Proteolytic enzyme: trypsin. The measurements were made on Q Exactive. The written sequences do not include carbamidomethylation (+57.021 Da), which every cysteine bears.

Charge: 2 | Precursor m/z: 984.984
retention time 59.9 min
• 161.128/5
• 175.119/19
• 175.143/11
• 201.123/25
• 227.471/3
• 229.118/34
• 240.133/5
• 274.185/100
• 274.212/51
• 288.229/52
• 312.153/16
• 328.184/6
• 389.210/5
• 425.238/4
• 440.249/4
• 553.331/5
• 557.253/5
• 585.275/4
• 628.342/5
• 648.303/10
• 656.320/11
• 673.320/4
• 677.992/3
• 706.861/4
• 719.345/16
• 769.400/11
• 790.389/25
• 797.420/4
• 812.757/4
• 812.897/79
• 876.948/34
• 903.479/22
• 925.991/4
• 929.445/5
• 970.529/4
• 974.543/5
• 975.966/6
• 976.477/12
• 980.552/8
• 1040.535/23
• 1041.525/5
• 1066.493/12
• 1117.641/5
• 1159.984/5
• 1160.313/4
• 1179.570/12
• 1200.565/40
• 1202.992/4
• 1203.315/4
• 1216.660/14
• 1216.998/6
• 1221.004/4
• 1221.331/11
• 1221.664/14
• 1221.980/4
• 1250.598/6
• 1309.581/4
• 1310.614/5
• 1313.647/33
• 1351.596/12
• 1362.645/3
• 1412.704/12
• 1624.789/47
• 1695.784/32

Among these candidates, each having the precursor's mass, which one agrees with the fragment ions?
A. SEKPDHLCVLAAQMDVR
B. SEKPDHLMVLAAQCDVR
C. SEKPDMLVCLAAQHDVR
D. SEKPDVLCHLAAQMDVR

(D)
b and y ions matched in the spectrum: 17 for A, 10 for B, 10 for C and 23 for D.

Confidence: confident
What each peak is: 175.119 [y1] | 274.185 [y2] | 312.153 [internal PDV] | 328.184 [internal DVL] | 389.210 [y3] | 425.238 [internal PDVL] | 440.249 [internal KPDV] | 557.253 [b5] | 648.303 [y5] | 656.320 [b6] | 706.861 [y12²⁺] | 719.345 [y6] | 769.400 [b7] | 790.389 [y7] | 812.897 [y14²⁺] | 876.948 [y15²⁺] | 903.479 [y8] | 929.445 [b8] | 975.966 [prec-H2O²⁺] | 976.477 [prec-NH3²⁺] | 1040.535 [y9] | 1066.493 [b9] | 1179.570 [b10] | 1200.565 [y10] | 1250.598 [b11] | 1313.647 [y11] | 1412.704 [y12] | 1624.789 [y14] | 1695.784 [b15]